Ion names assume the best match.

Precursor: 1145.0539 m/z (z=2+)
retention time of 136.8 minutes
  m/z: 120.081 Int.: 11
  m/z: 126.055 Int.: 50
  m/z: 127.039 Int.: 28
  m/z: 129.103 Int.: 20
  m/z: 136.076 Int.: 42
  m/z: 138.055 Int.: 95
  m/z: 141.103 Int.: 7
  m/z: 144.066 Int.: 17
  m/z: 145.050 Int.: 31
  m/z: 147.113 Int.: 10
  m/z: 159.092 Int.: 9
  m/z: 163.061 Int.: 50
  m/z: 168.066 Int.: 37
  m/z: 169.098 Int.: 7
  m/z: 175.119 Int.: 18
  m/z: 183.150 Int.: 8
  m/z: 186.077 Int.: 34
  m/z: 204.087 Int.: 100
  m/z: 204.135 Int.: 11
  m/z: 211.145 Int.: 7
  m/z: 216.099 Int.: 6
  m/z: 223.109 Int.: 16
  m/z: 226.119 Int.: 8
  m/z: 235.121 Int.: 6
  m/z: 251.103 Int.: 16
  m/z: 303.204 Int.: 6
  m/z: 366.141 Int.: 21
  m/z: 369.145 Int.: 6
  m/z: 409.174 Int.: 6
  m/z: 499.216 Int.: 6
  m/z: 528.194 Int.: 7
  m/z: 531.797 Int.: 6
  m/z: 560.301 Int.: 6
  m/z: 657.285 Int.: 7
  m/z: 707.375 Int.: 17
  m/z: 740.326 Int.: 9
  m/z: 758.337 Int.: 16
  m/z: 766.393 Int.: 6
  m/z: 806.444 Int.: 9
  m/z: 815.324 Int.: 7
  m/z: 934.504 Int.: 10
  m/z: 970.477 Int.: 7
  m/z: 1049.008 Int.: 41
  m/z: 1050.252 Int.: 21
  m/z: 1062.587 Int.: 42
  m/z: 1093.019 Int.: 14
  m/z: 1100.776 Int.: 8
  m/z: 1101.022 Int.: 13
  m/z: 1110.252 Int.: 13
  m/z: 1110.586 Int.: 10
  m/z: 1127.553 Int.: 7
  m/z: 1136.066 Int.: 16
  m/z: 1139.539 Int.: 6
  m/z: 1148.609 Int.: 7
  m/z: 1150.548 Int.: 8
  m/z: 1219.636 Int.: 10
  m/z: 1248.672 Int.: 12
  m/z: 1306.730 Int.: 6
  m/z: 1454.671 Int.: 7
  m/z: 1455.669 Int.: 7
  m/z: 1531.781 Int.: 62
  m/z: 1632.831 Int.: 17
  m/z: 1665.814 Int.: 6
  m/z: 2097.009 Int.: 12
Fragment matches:
120.081,Imm-F
129.103,y1-H2O
136.076,Imm-Y
147.113,y1
204.135,y2
223.109,a2
251.103,b2
303.204,y3
409.174,internal-SGYT
499.216,internal-PSQAD
560.301,y5
657.285,b6
707.375,y6
740.326,b7-H2O
758.337,b7
766.393,y14^2+
806.444,y7
934.504,y8
970.477,y18^2+
1148.609,y10
1219.636,y11
1531.781,y14
1632.831,y15
Rank 1: SYVSGYTPSQADVQVFEQVGK, probability 99%
Matched intensity: 29% | Backbone bonds with an ion: 13 of 20 | Protein's organism: Bombyx mori | Residues whose order the peaks leave open: S1-Y2, S4-Y6, P8-Q10, D12-V13, E17-Q18

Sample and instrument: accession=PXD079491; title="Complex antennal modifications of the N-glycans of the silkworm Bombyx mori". Sampled organism(s): Bombyx mori. Sample conditions: extract: HILIC glycopeptide enrichment, trypsin in-solution digest. Digestion of the proteins employed trypsin. Data were collected with HCD fragmentation on Q Exactive HF.